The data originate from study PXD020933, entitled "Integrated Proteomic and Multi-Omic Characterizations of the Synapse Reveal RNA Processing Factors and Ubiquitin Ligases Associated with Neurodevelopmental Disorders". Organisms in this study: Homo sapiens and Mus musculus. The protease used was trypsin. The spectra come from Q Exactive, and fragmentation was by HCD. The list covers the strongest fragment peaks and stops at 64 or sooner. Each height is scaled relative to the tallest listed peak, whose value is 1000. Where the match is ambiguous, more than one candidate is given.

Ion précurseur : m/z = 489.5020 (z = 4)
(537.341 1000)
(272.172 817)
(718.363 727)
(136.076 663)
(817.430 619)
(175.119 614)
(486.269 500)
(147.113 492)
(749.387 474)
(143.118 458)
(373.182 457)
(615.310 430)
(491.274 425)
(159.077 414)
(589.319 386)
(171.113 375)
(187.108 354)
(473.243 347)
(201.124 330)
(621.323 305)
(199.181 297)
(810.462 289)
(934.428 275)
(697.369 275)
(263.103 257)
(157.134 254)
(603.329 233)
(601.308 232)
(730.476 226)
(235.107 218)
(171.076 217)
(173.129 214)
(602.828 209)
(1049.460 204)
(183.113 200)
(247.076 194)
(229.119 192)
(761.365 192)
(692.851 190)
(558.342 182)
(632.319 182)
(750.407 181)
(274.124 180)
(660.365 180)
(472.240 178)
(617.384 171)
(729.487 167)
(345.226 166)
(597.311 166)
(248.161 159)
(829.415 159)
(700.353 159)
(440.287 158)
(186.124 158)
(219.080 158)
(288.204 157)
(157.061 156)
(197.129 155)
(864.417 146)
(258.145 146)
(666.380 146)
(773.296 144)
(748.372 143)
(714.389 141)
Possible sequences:
1) RSELEEQQM[Oxidation]HLNVGLR [90%]
Modified residues: oxidation on M9
Error: +5.0 ppm
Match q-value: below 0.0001
Fragment assignments:
ion	m/z
y(1)	175.12
y(2)	288.20
y(3)	345.23
b(3)	373.18
b(4)	486.27
y(5)	558.34
b(5)	615.31